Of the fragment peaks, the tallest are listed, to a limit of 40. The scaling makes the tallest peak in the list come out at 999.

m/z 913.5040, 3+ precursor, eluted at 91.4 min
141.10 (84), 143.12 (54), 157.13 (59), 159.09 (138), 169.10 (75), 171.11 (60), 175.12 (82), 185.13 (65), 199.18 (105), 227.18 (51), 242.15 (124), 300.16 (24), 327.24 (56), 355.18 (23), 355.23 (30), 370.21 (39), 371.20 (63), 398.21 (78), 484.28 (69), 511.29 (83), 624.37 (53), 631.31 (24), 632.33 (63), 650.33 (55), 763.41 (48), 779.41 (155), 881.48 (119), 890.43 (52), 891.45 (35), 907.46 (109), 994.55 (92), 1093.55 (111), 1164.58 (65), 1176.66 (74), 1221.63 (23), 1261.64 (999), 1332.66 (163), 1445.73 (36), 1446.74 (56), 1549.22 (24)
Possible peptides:
- ALGLEPGSGVLLSVLAPAWQFTEVQR, 0.99
Modifications: none; Theoretical neutral mass: 2737.4803 Da; Precursor mass error: +3.6 ppm; Backbone bonds with an ion: 15 of 25; Precursor neutral mass: 2737.490 Da; Stretches of unproven order: A1-L2, P6-V10, L12-V14, T22-Q25
Identified fragments:
1261.64 → y10
1332.66 → y11
779.41 → y6
159.09 → immonium W
242.15 → b3
881.48 → b10
1093.55 → y8
907.46 → y7
199.18 → LL-CO internal
994.55 → b11
141.10 → AP-CO internal
511.29 → PGSGVL internal
175.12 → y1
398.21 → PGSGV internal
169.10 → AP internal
1176.66 → b13-H2O
484.28 → b5
185.13 → b2
1164.58 → y9
632.33 → y5
171.11 → LG internal
157.13 → a2
1446.74 → y12 M+1
327.24 → a4
143.12 → LG-CO internal
890.43 → y7-NH3
227.18 → LL internal
1445.73 → y12
355.23 → b4
300.16 → GLE internal
631.31 → y10++
355.18 → PAW internal

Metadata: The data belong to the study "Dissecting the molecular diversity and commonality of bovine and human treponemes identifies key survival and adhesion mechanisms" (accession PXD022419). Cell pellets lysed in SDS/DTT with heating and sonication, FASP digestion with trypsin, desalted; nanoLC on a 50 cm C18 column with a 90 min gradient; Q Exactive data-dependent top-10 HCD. The sample: material: cell pellet. Peptides were generated by digestion with trypsin. Spectra from Q Exactive.